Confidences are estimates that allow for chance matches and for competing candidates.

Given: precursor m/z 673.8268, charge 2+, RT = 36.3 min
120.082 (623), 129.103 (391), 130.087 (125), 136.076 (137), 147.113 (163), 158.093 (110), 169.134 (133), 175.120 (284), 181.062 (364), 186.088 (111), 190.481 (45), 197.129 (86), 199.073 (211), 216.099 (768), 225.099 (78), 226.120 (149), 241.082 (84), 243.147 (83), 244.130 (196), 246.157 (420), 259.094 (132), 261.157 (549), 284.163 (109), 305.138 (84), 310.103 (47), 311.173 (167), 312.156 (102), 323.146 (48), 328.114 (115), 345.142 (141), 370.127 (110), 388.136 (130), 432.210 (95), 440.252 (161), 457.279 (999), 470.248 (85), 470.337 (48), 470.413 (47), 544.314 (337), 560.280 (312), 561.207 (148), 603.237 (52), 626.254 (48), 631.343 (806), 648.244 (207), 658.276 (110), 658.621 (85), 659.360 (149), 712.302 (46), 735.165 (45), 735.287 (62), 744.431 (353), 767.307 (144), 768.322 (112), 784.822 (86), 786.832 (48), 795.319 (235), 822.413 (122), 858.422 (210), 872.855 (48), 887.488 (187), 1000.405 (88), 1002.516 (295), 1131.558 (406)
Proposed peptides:
#1 SQEDE[Methyl]ISSPVNK, 90%
Elemental formula: C55H91N15O24
Mass error: +2.2 ppm
Bonds covered: 9 of 11
From protein: Telomere-associated protein RIF1 (RIF1, Q5UIP0)
Neutral mass: 1345.639 Da
Labelled peaks:
120.082 623 ?
129.103 391 y1-H2O
130.087 125 y1-NH3
136.076 137 ?
147.113 163 y1
158.093 110 ?
169.134 133 int. PV-CO
175.120 284 ?
181.062 364 ?
186.088 111 ?
190.481 45 ?
197.129 86 int. PV
199.073 211 b2-NH3
216.099 768 b2
225.099 78 ?
226.120 149 ?
241.082 84 int. DE[Methyl]-H2O
243.147 83 y2-H2O
244.130 196 y2-NH3
246.157 420 ?
259.094 132 int. DE[Methyl]
261.157 549 y2
284.163 109 int. SPV
305.138 84 ?
310.103 47 ?
311.173 167 int. PVN
312.156 102 ?
323.146 48 ?
328.114 115 b3-NH3
345.142 141 b3
370.127 110 int. EDE[Methyl]-H2O
388.136 130 int. EDE[Methyl]
432.210 95 ?
440.252 161 y4-NH3
457.279 999 y4
470.248 85 ?
470.337 48 ?
470.413 47 ?
544.314 337 y5
560.280 312 ?
561.207 148 ?
603.237 52 ?
626.254 48 ?
631.343 806 y6
648.244 207 ?
658.276 110 ?
658.621 85 ?
659.360 149 ?
712.302 46 ?
735.165 45 ?
735.287 62 ?
744.431 353 y7
767.307 144 ?
768.322 112 ?
784.822 86 ?
786.832 48 ?
795.319 235 ?
822.413 122 ?
858.422 210 ?
872.855 48 ?
887.488 187 y8
1000.405 88 ?
1002.516 295 y9
1131.558 406 y10

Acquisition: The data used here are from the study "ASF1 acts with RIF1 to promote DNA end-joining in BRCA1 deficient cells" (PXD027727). Organism: Homo sapiens. Proteins were proteolysed with trypsin. Fragmentation by HCD; spectra measured on Q Exactive HF.